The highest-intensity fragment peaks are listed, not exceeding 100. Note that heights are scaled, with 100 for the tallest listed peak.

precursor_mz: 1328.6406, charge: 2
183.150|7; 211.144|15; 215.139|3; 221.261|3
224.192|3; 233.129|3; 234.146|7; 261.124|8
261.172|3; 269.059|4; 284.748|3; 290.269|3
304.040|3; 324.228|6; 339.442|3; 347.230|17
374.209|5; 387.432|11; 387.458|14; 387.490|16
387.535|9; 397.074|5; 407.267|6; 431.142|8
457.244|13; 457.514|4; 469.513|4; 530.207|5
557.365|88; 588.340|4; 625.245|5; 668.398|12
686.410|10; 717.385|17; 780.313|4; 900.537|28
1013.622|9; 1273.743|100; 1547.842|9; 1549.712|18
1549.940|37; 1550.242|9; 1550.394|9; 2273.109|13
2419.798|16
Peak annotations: 234.146 = y2+ +SK, 347.230 = y3+ +I, 557.365 = y5+ +PI, 686.410 = y6+ +E, 900.537 = y8+ +TI, 1013.622 = y9+ +I, 1273.743 = y11+ +PY, 530.207 = b5+, 668.398 = y6-H2O+, 183.150 = IP-CO internal, 211.144 = IP internal, 215.139 = IT internal, 233.129 = PY-CO internal, 261.124 = PY internal, 324.228 = PII internal, 374.209 = IPY internal, 431.142 = GDEE internal, 588.340 = PYITI internal, 717.385 = PYITIE internal
Call: VGDEEGMMNFC(cam)IPYITIEPIISK (very likely)
Modified residues: carbamidomethylation on C11
Monoisotopic mass: 2655.2634 Da
Matched intensity: 61%
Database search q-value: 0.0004
Protein: Flagellar motor switch protein FliM (fliM, A0A0B7GXU4)
Residues: 206-228
Order taken from the database: V1-E5, G6-I12, P13-Y14, T16-I17, P19-I20, S22-K23

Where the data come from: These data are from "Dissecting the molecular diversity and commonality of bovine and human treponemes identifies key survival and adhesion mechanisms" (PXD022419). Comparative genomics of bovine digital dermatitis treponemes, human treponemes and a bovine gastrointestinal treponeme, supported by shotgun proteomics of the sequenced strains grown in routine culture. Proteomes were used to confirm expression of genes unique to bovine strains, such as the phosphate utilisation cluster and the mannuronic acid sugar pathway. Recorded for this sample: organism: Treponema phagedenis; material: cell pellet. The proteins underwent trypsin digestion. The instrument was Q Exactive.